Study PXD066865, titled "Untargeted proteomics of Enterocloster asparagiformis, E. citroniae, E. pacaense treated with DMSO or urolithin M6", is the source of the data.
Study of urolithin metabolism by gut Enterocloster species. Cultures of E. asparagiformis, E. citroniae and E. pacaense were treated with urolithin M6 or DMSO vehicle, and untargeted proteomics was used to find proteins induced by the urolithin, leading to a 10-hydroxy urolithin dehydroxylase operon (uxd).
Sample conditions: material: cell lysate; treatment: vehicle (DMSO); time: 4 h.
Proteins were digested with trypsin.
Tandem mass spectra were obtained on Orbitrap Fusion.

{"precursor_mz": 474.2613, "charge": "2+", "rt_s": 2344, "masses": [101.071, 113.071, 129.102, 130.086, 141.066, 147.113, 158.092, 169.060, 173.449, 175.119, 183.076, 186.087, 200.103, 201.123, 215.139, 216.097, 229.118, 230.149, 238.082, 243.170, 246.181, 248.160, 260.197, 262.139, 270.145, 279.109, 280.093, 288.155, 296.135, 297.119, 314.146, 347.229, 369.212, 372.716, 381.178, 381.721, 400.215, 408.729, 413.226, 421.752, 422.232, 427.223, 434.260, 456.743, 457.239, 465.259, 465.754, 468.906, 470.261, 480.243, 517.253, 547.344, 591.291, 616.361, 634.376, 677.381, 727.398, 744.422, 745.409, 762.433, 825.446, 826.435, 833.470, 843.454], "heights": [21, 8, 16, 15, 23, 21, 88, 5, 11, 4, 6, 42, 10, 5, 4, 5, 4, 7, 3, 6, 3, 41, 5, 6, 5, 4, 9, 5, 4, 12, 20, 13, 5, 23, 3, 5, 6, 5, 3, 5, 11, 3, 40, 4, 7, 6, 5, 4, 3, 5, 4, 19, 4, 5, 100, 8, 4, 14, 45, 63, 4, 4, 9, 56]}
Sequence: NAQSLSVTK
Probability correct: 0.99
Theoretical neutral mass: 946.5084 Da
Precursor error: -0.3 ppm
Backbone bonds with an ion: 8 of 8
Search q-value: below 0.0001
Residues the ladder does not order: none
Fragment ions: 101.071 [imm Q], 129.102 [y1-H2O], 130.086 [y1-NH3], 147.113 [y1], 158.092 [a2], 169.060 [b2-NH3], 186.087 [b2], 200.103 [internal AQ], 201.123 [internal SL], 216.097 [internal QS], 230.149 [y2-H2O], 248.160 [y2], 270.145 [internal SLS-H2O], 288.155 [internal SLS], 296.135 [b3-H2O], 297.119 [b3-NH3], 314.146 [b3], 347.229 [y3], 372.716 [y7-H2O^2+], 381.721 [y7^2+], 400.215 [internal AQSL], 408.729 [y8-NH3^2+], 434.260 [y4], 465.259 [precursor-H2O^2+], 547.344 [y5], 616.361 [y6-H2O], 634.376 [y6], 744.422 [y7-H2O], 745.409 [y7-NH3], 762.433 [y7], 833.470 [y8]